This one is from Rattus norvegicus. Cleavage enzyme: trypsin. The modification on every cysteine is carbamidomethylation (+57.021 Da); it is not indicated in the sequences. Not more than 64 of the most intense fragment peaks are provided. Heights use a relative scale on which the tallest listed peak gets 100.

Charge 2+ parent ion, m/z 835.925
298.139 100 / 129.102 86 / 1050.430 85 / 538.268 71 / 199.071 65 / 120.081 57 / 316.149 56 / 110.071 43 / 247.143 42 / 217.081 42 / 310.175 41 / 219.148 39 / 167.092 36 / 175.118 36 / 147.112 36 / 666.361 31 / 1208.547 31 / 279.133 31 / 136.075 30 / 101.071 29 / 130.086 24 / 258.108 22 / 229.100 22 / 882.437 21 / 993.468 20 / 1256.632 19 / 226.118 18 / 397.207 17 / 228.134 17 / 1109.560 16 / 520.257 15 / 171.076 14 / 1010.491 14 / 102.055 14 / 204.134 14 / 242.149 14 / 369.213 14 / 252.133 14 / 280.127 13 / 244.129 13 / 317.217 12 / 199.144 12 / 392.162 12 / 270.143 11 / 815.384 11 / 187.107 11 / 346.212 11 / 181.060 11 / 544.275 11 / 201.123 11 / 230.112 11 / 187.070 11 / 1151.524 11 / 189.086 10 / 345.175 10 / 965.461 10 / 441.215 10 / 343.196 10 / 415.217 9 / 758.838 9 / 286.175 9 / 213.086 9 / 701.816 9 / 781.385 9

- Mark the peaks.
  y1 +K = 147.11; y2 +Y = 310.18; y3 +M = 441.22; y4 +P = 538.27; y5 +K = 666.36; y6 +D = 781.39; y7 +T = 882.44; y8 +Q = 1010.49; y9 +V = 1109.56; y10 +F = 1256.63; b2 +ES = 217.08; b3 +V = 316.15; b4 +V = 415.22; y1-H2O = 129.10; y1-NH3 = 130.09; y4-H2O = 520.26; y8-NH3 = 993.47; b2-H2O = 199.07; b3-H2O = 298.14; b4-H2O = 397.21; b5-H2O = 544.28; a1 = 102.06; a2 = 189.09; internal-SV = 187.11; internal-VV = 199.14; internal-VF-CO = 219.15; internal-VQ = 228.13; internal-PM = 229.10; internal-QT = 230.11; internal-DK = 244.13; internal-VF = 247.14; internal-SVV = 286.18; internal-TDK = 345.18; internal-VVF = 346.21; internal-PMY = 392.16; imm(Q) = 101.07; imm(F) = 120.08; imm(Y) = 136.08

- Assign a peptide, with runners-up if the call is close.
  ESVVFVQTDKPMYK
How sure: confident, 99%